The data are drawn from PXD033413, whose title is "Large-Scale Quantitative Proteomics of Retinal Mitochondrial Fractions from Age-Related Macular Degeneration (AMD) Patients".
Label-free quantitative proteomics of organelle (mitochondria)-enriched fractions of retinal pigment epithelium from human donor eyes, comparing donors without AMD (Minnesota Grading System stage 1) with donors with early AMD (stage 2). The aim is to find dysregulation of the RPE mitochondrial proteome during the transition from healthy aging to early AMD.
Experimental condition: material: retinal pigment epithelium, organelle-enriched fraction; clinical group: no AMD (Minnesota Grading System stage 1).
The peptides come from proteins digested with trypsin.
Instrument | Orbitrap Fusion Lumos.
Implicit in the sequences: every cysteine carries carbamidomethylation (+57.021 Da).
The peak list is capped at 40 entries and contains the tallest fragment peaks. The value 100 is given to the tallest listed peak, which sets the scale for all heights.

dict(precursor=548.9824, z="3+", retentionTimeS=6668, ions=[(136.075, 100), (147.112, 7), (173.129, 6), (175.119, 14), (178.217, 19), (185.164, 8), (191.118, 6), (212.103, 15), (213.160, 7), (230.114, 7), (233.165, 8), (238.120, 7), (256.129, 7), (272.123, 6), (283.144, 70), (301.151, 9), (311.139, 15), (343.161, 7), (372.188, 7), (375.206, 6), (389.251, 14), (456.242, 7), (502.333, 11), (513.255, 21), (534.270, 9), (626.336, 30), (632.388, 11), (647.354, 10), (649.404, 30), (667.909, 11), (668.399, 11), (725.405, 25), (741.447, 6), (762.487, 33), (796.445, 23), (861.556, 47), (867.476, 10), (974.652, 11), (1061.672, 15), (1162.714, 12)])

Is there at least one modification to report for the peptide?
No modifications to list.

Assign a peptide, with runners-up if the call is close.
{"YFATTSIVLFLNKK": 0.99}

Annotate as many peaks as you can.
136.08 is imm. Y; 147.11 is y1; 185.16 is int. IV-CO; 213.16 is int. IV; 283.14 is a2; 311.14 is b2; 375.21 is int. FLN; 389.25 is y3; 502.33 is y4; 632.39 is y11++; 649.40 is y5; 667.91 is y12++; 741.45 is y13++; 762.49 is y6; 861.56 is y7; 1061.67 is y9; 1162.71 is y10

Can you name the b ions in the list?
b2.

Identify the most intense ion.
The peak at m/z 136.075 is imm. Y: the immonium ion of tyrosine.